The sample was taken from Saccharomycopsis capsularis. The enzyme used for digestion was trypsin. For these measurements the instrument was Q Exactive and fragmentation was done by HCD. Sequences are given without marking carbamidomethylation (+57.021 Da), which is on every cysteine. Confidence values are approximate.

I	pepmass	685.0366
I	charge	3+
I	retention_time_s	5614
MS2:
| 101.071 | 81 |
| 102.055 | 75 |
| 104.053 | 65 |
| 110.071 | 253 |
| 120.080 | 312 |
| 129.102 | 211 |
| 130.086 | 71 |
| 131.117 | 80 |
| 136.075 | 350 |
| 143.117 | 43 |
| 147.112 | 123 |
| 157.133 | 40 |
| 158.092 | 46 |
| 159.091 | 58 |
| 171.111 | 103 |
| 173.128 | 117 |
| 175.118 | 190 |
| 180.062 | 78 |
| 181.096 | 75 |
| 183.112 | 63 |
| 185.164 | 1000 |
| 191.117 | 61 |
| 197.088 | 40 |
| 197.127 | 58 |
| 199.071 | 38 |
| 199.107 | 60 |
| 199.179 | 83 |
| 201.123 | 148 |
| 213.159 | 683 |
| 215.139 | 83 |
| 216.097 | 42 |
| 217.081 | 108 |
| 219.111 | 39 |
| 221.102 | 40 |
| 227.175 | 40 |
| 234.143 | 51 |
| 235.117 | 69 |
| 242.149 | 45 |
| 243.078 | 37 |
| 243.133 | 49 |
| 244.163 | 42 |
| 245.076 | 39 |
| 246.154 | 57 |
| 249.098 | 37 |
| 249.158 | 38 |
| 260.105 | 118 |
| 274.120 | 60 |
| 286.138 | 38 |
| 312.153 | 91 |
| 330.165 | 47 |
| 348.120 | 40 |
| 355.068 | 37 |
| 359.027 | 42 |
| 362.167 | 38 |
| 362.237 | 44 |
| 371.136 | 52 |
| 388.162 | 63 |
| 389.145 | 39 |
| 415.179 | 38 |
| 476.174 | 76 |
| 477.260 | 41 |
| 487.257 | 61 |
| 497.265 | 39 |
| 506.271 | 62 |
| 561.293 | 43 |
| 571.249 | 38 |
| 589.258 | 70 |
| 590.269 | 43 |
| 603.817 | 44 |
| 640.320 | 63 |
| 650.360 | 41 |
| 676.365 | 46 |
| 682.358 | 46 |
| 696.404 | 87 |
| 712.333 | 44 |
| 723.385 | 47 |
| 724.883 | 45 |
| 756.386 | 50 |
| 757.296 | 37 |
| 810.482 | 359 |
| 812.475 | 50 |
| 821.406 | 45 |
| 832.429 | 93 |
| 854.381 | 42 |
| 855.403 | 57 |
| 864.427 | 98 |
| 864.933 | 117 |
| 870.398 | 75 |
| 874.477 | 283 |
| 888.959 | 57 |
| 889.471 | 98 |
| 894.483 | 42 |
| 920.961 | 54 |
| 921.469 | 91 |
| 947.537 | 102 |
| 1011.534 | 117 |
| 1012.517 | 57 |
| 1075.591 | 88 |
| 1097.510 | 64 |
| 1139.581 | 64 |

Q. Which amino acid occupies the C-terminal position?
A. R (arginine).

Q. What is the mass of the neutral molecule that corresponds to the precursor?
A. A neutral mass of 2052.088 Da follows from (m/z − 1.00728) × 3.

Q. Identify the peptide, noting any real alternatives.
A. VLLSEMQIQHPTAVM[+15.9949]IAR 99%

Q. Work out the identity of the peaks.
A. y1 175.12, y2 246.15, y4 506.27, y8 874.48, y9 1011.53, y10 1139.58, y13(2+) 756.39, y15(2+) 864.43, y16(2+) 920.96, b2 213.16, b13(2+) 724.88, y1-NH3 158.09, y8-CH4SO 810.48, y9-CH4SO 947.54, y9-H2O(2+) 497.27, y10-CH4SO 1075.59, y10-H2O(2+) 561.29, y12-NH3(2+) 682.36, y15-CH4SO(2+) 832.43, a2 185.16, LSE-H2O internal 312.15, LSE internal 330.17, SEM internal 348.12, EMQ-H2O internal 371.14, EMQ internal 389.15, SEMQ internal 476.17, immonium Q 101.07, immonium E 102.06, immonium M 104.05, immonium H 110.07, y15(2+) 13C 864.93, y16(2+) 13C 921.47

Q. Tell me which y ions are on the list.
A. y1, y2, y4, y8, y9, y10, y13, y15 and y16.